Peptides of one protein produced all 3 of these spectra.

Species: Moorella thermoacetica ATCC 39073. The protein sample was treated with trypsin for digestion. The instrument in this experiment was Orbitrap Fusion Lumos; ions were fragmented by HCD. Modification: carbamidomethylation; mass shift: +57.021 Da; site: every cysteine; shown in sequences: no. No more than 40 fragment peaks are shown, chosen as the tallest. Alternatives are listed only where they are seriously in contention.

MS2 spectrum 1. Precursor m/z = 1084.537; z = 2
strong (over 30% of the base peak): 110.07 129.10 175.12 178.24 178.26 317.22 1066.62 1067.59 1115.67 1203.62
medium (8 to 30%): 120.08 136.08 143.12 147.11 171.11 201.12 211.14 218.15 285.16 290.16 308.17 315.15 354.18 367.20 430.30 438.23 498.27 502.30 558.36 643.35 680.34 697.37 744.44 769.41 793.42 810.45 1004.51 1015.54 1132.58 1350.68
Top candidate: AVNSFGNQFAQMEWQIVAK (99%)
What each peak is: y3 317.22 | y1-H2O 129.10 | y10 1203.62 | imm F 120.08 | a2 143.12 | y2 218.15 | y4 430.30 | y6 744.44 | y11 1350.68 | b2 171.11 | y9 1132.58 | y1 147.11 | b3 285.16 | y2-NH3 201.12 | b4-H2O 354.18 | y5 558.36

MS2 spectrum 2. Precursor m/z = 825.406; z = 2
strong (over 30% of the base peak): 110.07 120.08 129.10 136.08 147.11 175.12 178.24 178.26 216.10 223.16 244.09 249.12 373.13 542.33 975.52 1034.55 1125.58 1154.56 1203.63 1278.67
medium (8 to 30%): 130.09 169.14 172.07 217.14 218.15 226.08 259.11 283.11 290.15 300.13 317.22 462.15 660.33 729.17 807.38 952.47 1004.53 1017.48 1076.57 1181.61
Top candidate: GNQFAQMEWQIVAK (99%)
What each peak is: y1 147.11 | y1-H2O 129.10 | imm F 120.08 | y10 1203.63 | b3 300.13 | y1-NH3 130.09 | y2 218.15 | b3-NH3 283.11 | y3 317.22 | y8 1004.53 | b2 172.07

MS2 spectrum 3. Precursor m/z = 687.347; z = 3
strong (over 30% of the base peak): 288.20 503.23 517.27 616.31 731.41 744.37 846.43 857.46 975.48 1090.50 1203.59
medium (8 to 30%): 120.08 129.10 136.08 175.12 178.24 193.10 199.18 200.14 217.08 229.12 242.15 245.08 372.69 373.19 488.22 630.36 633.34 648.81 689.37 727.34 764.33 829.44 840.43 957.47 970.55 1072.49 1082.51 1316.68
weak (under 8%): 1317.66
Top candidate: KN(deam)GAMLQIIDEDTLNDLR (95%)
What each peak is: y9 1090.50 | b7 744.37 | y2 288.20 | b8 857.46 | y7 846.43 | y6 731.41 | b6 616.31 | b5 503.23 | y8 975.48 | y4 517.27 | y10 1203.59 | y5 630.36 | y1 175.12 | y9-H2O 1072.49 | internal-ID 229.12 | b7-NH3 727.34 | internal-DE 245.08 | internal-LQ 242.15 | internal-MLQ 373.19 | b9 970.55 | b8-NH3 840.43 | y11 1316.68 | y8-H2O 957.47 | b7 2+ 372.69 | internal-DT 217.08

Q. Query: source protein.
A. Uncharacterized protein (Moth_0317, Q2RLN8).

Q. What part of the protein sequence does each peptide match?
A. KNGAMLQIIDEDTLNDLR (30-47), AVNSFGNQFAQMEWQIVAK (105-123), GNQFAQMEWQIVAK (110-123).

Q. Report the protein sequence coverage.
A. 37 out of 200 residues (18%).